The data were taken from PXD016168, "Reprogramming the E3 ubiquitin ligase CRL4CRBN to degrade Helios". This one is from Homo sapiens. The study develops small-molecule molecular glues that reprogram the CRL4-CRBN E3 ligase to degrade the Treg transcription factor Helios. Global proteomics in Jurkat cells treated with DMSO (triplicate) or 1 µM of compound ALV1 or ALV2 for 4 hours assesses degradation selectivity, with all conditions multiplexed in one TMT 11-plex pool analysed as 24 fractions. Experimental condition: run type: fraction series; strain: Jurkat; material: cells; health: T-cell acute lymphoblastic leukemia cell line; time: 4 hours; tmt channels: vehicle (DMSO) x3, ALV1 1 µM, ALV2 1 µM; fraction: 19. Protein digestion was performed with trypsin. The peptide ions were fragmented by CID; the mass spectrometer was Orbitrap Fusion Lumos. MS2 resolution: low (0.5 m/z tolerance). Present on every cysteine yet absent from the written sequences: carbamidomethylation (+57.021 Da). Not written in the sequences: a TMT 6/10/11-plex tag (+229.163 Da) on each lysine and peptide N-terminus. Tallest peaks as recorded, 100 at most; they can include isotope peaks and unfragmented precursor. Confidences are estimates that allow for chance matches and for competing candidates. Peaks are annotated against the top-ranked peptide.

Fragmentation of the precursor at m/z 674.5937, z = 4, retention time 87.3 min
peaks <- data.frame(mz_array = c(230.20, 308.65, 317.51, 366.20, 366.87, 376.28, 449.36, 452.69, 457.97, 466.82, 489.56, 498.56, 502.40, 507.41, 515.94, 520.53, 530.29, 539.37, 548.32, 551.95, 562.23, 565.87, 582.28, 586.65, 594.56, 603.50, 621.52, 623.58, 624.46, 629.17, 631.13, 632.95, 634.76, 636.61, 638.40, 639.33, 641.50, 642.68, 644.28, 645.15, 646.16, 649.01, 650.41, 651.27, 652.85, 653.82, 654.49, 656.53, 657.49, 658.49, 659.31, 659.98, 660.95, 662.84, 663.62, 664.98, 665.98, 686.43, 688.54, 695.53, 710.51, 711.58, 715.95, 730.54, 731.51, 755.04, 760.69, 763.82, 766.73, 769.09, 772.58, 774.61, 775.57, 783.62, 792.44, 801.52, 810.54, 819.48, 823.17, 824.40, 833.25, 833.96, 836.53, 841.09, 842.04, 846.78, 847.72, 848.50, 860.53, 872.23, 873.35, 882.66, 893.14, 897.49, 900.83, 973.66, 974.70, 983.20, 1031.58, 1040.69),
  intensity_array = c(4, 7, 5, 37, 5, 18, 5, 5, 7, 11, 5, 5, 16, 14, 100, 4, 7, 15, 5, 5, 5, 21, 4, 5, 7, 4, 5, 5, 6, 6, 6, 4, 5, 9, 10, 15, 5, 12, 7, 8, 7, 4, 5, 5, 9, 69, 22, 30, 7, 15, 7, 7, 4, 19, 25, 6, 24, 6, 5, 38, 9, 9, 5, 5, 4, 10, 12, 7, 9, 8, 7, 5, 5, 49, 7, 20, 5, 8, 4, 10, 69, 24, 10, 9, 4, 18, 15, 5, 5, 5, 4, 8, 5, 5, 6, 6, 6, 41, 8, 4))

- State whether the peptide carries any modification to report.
  No, nothing to report.

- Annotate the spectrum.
  515.94	y6^2
653.82	y8^2 +FE
755.04	y10^2 +SD
783.62	y11^2 +G
983.20	y15^2
366.20	b4^2
466.82	b6^2 +NS
1031.58	b7 +V
565.87	b8^2 +V
695.53	b11^2 +GSD
833.25	y12^2 or b13^2

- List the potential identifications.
  * DRDDNSVVGSDFEPWTNKR - 0.99

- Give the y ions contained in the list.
  y6, y8, y10, y11 and y15.

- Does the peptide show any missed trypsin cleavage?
  2 missed, following R2 and K18.

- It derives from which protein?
  VPS35 endosomal protein-sorting factor-like (VPS35L, Q7Z3J2), residues 103 to 121.